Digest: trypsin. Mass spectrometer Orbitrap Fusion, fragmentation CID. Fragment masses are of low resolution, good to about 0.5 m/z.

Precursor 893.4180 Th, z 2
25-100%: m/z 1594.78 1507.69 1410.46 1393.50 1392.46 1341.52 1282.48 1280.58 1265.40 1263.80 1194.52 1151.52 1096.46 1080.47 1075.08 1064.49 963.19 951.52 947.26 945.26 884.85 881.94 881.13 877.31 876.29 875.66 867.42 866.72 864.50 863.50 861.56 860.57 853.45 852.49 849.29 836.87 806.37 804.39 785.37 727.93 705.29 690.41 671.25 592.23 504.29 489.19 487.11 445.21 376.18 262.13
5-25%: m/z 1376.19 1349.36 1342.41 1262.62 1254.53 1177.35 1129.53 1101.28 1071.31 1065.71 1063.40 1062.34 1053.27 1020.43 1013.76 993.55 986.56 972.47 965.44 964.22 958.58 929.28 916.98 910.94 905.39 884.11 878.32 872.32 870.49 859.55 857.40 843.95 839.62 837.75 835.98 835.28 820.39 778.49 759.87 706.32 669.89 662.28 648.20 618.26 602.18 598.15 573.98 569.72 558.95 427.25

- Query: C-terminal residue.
  K (lysine).

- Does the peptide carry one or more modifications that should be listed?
  Yes, this peptide has oxidation on M8 and a TMT 6/10/11-plex tag on K12.

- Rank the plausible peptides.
  SEDLFNEM(+15.99)NWQK(+229.16) 0.99

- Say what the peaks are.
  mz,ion
376.18,y1
445.21,b4
504.29,y2
592.23,b5
671.25,y8++
690.41,y3
727.93,y9++
785.37,y10++
804.39,y4
835.28,b7
951.52,y5
1080.47,y6
1096.46,b9
1194.52,y7
1265.40,b10-NH3
1282.48,b10
1341.52,y8
1342.41,y8 isotope
1392.46,b11-H2O
1393.50,b11-NH3
1410.46,b11

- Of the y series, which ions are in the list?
  y1, y2, y3, y4, y5, y6, y7, y8, y9 and y10.